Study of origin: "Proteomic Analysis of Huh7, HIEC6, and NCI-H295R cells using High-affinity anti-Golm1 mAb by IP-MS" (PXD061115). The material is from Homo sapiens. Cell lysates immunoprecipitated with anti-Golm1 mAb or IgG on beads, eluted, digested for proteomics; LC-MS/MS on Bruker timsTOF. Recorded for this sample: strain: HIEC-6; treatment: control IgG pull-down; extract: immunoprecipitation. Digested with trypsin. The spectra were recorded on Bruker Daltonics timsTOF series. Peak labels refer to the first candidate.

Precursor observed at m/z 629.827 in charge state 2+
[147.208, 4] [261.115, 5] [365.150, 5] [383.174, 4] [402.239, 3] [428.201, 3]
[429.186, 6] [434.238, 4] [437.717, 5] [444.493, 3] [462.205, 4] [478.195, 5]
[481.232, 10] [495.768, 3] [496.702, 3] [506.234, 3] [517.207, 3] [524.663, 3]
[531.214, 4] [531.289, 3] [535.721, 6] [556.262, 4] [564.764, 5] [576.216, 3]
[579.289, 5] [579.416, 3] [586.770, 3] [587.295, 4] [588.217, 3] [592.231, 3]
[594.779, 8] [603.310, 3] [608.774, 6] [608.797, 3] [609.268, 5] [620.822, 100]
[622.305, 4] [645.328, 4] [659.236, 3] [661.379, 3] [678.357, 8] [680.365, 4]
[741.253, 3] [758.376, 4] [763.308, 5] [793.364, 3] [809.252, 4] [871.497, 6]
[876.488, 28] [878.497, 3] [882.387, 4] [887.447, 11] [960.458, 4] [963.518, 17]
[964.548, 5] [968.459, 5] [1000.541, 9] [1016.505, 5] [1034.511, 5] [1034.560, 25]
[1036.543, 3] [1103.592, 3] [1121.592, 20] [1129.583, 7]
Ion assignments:
434.238 y4+
680.365 y6+ +VF
876.488 y8+ +PV
963.518 y9+ +S
1034.560 y10+ +A
1121.592 y11+ +S
383.174 b4+
579.289 b6+ +PV
678.357 b7+ +V
1103.592 y11-H2O+
365.150 b4-H2O+
462.205 b5-H2O+
620.822 prec-H2O++
What it could be:
1) HSASPVVFTSAR | 99%
PTMs: none | Elemental formula: C55H87N17O17 | Monoisotopic mass: 1257.6466 Da | Share of listed intensity explained: 50% | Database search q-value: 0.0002 | Source protein: Signal-induced proliferation-associated 1-like protein 1 (SIPA1L1, O43166) | Residues: 1430-1441 | Observed mass: 1257.639 Da | Order not fixed by the main ion series: P5-V6, T9-R12